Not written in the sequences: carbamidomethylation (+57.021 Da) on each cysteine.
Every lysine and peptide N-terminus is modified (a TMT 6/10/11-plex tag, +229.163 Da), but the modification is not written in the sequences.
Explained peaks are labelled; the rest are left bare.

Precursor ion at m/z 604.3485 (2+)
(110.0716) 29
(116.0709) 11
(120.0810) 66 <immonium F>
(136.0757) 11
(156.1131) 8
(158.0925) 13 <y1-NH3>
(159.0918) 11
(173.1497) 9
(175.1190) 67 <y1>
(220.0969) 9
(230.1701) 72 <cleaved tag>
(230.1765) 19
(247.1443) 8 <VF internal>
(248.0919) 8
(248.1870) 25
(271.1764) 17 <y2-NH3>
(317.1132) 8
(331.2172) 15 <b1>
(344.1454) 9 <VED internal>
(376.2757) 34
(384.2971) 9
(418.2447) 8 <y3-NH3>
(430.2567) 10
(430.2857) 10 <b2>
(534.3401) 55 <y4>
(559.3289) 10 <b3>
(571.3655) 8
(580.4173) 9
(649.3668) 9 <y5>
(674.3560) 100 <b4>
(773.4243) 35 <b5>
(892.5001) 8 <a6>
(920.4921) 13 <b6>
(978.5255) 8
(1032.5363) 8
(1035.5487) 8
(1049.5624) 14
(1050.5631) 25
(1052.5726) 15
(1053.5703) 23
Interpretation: TVEDVFLR (99%)
Protein match: Small ribosomal subunit protein uS3m (MRPS24, Q96EL2)
Location: 86-93
Precursor neutral mass: 1206.682 Da
Residues the ladder does not order: none

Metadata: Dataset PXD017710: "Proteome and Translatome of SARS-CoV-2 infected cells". Species of origin: Homo sapiens. The sample was digested using trypsin. Mass spectrometer: Q Exactive HF. Fragmentation method: HCD.